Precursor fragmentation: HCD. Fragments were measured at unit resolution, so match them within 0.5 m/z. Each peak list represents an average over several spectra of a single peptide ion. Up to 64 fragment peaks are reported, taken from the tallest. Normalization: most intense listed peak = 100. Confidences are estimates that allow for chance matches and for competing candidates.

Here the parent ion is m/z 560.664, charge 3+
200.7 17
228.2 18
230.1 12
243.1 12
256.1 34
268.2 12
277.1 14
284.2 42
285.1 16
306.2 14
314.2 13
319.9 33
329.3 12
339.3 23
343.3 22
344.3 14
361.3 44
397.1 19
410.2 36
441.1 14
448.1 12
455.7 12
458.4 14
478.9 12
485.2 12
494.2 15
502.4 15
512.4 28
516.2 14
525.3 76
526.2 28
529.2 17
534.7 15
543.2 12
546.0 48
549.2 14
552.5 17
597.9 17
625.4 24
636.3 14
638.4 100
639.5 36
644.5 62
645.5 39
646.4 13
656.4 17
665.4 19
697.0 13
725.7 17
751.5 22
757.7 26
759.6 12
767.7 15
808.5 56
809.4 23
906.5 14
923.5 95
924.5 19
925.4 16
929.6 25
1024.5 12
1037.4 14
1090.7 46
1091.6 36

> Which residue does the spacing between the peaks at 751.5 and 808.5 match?
Difference 57.0, in line with glycine (G) (residue mass 57.0).

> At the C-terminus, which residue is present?
Lysine, i.e. K.

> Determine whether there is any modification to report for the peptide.
Yes, the peptide carries a heavy SILAC label on L2 and a heavy SILAC label on L10.

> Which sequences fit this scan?
KL[Label:13C(6)]LPWIDGLL[Label:13C(6)]DAGEK
Reliability: 99%

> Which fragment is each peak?
mz,ion
638.4,y6
923.5,y9
644.5,b5
808.5,y8
361.3,b3
639.5,y6+i
319.9,y6^2
929.6,b8
809.4,y8+i
343.3,b3-H2O
751.5,y7
924.5,y9+i
665.4,b12-H2O^2
767.7,b14^2 or y14-H2O^2
458.4,b4
906.5,y9-NH3

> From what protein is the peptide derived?
Fructose-bisphosphate aldolase class 2 (fbaA, P0AB71), residues 115 to 129.

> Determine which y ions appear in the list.
y6, y7, y8 and y9.

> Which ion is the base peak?
Peak m/z 638.4 -> y6: the last 6 residues (LDAGEK), charge 1+.

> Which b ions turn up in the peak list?
b3, b4, b5 and b8.